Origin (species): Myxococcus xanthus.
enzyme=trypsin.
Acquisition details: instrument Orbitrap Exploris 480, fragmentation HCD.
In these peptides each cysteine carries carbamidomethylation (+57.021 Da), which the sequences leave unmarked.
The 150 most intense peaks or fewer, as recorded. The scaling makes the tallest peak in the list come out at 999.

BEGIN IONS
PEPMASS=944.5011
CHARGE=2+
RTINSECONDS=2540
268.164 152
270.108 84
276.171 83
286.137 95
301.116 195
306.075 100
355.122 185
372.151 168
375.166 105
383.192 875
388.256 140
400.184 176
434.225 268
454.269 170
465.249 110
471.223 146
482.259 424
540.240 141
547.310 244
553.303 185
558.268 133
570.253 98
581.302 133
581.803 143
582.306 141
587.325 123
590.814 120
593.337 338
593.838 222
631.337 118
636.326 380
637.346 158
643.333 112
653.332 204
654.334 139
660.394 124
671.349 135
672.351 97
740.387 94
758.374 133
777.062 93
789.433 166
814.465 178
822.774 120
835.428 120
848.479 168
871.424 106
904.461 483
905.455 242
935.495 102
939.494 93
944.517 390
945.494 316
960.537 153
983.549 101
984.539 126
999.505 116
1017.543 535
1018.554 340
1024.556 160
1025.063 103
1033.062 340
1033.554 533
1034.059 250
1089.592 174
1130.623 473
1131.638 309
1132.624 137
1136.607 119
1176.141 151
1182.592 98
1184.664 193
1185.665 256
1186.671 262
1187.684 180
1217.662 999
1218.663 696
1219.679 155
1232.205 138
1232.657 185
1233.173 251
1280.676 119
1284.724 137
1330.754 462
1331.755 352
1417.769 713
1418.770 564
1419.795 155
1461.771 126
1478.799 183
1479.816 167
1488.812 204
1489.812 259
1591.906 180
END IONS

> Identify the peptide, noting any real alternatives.
VANDASLSLLDEILSEAK [0.99]

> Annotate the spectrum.
301.116 (AND internal) | 372.151 (ANDA internal) | 400.184 (b4) | 434.225 (y4) | 471.223 (b5) | 540.240 (b6-H2O) | 547.310 (y5) | 653.332 (b7-H2O) | 654.334 (b7-H2O iso1) | 660.394 (y6) | 671.349 (b7) | 672.351 (b7 iso1) | 758.374 (b8) | 789.433 (y7) | 904.461 (y8) | 935.495 (precursor-H2O++) | 984.539 (b10) | 1017.543 (y9) | 1018.554 (y9 iso1) | 1130.623 (y10) | 1217.662 (y11) | 1218.663 (y11 iso1) | 1330.754 (y12) | 1331.755 (y12 iso1) | 1417.769 (y13) | 1418.770 (y13 iso1) | 1488.812 (y14) | 1489.812 (y14 iso1)

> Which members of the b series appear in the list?
b4, b5, b7, b8 and b10.

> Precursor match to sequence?
Using the theoretical m/z of 944.4991, one obtains an error of +2.1 ppm.